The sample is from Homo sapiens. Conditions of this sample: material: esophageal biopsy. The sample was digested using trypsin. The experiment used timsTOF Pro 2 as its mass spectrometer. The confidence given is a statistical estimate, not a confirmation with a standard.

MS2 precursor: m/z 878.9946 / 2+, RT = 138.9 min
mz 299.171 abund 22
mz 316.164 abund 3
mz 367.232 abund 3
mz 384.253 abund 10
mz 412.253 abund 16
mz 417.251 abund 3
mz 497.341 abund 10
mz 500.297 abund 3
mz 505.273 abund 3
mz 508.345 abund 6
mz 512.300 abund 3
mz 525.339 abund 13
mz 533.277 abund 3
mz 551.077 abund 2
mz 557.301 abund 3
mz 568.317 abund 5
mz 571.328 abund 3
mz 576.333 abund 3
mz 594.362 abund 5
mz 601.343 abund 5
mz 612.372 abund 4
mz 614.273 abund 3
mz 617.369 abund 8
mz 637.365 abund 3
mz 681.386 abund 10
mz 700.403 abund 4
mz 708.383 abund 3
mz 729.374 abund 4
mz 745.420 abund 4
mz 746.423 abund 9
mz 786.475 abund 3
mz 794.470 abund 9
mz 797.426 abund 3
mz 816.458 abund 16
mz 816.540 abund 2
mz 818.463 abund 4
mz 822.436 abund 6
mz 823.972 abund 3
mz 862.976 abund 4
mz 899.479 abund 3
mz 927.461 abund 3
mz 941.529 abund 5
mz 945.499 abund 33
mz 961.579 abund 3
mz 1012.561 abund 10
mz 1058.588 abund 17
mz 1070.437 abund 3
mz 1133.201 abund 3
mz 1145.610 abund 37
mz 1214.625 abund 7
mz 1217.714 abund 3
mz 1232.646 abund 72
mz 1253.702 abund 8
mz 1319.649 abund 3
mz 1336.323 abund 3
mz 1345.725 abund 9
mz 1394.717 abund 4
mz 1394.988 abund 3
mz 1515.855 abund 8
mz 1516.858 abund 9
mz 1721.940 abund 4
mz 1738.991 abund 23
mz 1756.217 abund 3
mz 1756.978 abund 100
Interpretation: IQGLISSIEAQLSELR [0.99]
PTMs: none | Elemental formula: C76H133N21O26 | Theoretical neutral mass: 1755.9731 Da | Error: +0.9 ppm | Bonds covered: 13 of 15 | Protein: Keratin, type I cytoskeletal 13 (KRT13, P13646) | Taxon: Homo sapiens | Peptide ends: one end was not made by the enzyme | Residues whose order the peaks leave open: E14-R16
Fragment assignments: 1756.978 = parent | 1232.646 = y11 | 1145.610 = y10 | 945.499 = y8 | 299.171 = b3 | 1058.588 = y9 | 816.458 = y7 | 412.253 = b4 | 525.339 = b5 | 497.341 = a5 | 681.386 = b7-18 | 1012.561 = b10 | 1345.725 = y12 | 1516.858 = y14 M+1 | 794.470 = b8-18 | 1515.855 = y14 | 1253.702 = b12 | 617.369 = y5 | 1214.625 = y11-18 | 822.436 = y15^2 | 594.362 = b6-18 | 941.529 = b9 | 745.420 = y6 | 612.372 = b6 | 417.251 = y3